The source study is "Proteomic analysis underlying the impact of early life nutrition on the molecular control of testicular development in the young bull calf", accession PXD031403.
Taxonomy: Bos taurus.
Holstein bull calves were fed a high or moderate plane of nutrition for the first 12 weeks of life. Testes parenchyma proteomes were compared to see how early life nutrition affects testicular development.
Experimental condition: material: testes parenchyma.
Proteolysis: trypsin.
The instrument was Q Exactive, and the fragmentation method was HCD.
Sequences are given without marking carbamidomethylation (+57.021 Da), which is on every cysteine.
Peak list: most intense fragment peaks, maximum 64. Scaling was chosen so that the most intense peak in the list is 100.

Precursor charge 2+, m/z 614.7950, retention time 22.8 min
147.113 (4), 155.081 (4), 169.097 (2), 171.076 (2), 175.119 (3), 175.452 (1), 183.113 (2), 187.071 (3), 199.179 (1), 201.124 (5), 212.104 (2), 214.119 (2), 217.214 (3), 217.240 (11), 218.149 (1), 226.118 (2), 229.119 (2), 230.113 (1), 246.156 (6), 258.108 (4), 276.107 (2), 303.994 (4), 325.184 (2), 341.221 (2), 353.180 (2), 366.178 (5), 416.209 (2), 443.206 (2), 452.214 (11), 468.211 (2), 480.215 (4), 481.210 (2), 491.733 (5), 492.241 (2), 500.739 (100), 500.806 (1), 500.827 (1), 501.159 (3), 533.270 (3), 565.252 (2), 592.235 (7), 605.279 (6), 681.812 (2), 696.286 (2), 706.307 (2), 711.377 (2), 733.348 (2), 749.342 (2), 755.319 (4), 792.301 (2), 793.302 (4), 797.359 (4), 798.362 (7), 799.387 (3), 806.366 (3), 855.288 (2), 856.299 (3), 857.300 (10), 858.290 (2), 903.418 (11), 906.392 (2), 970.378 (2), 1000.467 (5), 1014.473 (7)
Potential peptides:
- EVPPGTDSAEAR (high, 99%)
Mods: none
Formula: C50H81N15O21
Calculated mass: 1227.5731 Da
Precursor mass error: +1.9 ppm
Intensity explained: 53%
Cleavages seen: 7 of 11
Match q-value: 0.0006
Protein: A-kinase anchoring protein 12 (AKAP12, A0A3Q1MSB2)
Species: Bos taurus
Specificity: one end was not made by the enzyme
Identified fragments:
  155.081 internal PG
  175.119 y1
  201.124 a2
  229.119 b2
  246.156 y2
  353.180 internal PPGT
  443.206 y9-H2O(2+)
  452.214 y9(2+)
  468.211 internal PPGTD
  491.733 y10-H2O(2+)
  500.739 y10(2+)
  533.270 y5
  749.342 y7
  806.366 y8
  903.418 y9
  1000.467 y10